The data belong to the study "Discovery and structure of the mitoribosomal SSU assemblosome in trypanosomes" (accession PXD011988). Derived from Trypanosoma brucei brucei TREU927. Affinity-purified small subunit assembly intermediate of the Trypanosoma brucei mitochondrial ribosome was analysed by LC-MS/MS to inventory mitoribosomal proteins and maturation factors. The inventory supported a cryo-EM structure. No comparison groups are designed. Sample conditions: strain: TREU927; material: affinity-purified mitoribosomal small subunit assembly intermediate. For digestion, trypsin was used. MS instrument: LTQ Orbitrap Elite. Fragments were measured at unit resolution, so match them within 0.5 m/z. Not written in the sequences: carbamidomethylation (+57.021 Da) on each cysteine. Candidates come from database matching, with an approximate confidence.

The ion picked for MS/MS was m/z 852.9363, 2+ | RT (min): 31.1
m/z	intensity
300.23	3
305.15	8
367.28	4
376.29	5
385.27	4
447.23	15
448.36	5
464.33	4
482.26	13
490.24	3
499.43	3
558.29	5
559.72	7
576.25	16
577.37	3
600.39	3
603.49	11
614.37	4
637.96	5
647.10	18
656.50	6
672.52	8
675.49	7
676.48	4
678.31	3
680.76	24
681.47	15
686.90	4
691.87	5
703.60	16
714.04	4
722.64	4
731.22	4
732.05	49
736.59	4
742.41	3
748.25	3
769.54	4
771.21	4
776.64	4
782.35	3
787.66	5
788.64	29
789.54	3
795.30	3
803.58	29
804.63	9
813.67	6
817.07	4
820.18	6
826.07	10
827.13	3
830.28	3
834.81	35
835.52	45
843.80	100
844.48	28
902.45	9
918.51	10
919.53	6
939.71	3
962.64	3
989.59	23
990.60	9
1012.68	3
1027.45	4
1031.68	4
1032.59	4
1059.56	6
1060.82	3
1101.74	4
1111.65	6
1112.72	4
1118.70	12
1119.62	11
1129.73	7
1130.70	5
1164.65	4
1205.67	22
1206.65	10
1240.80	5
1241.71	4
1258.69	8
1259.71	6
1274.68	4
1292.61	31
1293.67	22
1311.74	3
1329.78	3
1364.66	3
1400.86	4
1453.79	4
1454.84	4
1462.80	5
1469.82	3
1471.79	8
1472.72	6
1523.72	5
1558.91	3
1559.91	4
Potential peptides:
#1 ELGLSSEADKVEAAASK (99%)
Formula: C71H121N19O29 | Calculated monoisotopic mass: 1703.8578 Da | Precursor mass error: +0.2 ppm | Explained intensity: 61% | Backbone bonds with an ion: 15 of 16 | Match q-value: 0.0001 | Taxon: Trypanosoma brucei
Fragment assignments:
ion	m/z
b3	300.23
y3	305.15
y4	376.29
a4	385.27
y5	447.23
y5+i	448.36
b5-H2O	482.26
y6-H2O	558.29
y6	576.25
y6+i	577.37
y12²⁺	603.49
y13²⁺	647.10
y7	675.49
y7+i	676.48
y14²⁺	703.60
y15²⁺	732.05
b8-H2O	769.54
y16²⁺	788.64
y8	803.58
y8+i	804.63
precursor-H2O²⁺	843.80
b9	902.45
y9	918.51
y9+i	919.53
y10	989.59
y10+i	990.60
b10-H2O	1012.68
b11-H2O	1111.65
y11	1118.70
b11	1129.73
b11+i	1130.70
y12	1205.67
y12+i	1206.65
b12	1258.69
b12+i	1259.71
y13-H2O	1274.68
y13	1292.61
y13+i	1293.67
b13-H2O	1311.74
b13	1329.78
b14	1400.86
b15-H2O	1453.79
y15	1462.80
b15	1471.79
b15+i	1472.72